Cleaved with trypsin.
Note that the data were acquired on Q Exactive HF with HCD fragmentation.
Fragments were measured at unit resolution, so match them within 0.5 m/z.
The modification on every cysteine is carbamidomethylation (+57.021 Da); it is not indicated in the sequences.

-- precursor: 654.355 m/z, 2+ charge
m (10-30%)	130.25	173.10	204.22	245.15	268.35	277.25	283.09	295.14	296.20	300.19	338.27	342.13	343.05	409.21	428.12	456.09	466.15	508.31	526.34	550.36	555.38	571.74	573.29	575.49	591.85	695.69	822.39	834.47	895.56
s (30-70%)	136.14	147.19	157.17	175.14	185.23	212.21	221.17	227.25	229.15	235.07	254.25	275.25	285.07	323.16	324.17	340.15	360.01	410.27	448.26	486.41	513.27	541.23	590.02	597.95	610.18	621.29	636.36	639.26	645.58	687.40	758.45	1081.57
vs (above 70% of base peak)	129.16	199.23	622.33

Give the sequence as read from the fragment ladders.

Precursor record: m/z 654.355 | charge 2+ | neutral mass 1306.695 Da.

y ladder (C-terminus first), start = water + proton (19.018):
y1 147.19: +128.17 = K/Q
y2 275.25: +128.06 = K/Q
y4 486.41: +211.16 = possibly N + P
y5 573.29: +86.88 = S
y6 687.40: +114.11 = N
y7 758.45: +71.05 = A
y8 895.56: +137.11 = H
y? 1081.57: +186.01 = possibly W, or A + D, or E + G, or S + V
Last y -> MH+ (whole peptide): 226.13 = possibly E + P, or L/I + L/I

In the b series, reading runs from the N-terminus and begins at a proton (1.007):
b2 227.25: +226.24 = possibly E + P, or L/I + L/I
b? 550.36: +323.11 = possibly C(+57.02) + Y, or H + W
b? 621.29: +70.93 = A
b? 822.39: +201.10 = possibly N + S

These singly charged ions give only part of the sequence: (226.24 Da)(186.01 Da)HANS(211.16 Da)(K/Q)(K/Q).

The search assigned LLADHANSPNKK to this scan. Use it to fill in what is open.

Gap 226.24 -> LL (226.168)
Gap 186.01 -> AD (186.064)
Gap 211.16 -> PN (211.096)
Calculated mass 1306.699 Da; observed 1306.695 Da.

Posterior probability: 0.99
Peaks accounted for:
- 129.16: y(1)-H2O
- 147.19: y(1)
- 199.23: a(2)
- 227.25: b(2)
- 275.25: y(2)
- 448.26: y(8)(2+)
- 486.41: y(4)
- 541.23: y(10)(2+)
- 550.36: b(5)
- 555.38: y(5)-H2O
- 573.29: y(5)
- 597.95: y(11)(2+)
- 621.29: b(6)
- 645.58: p-H2O(2+)
- 687.40: y(6)
- 758.45: y(7)
- 822.39: b(8)
- 895.56: y(8)
- 1081.57: y(10)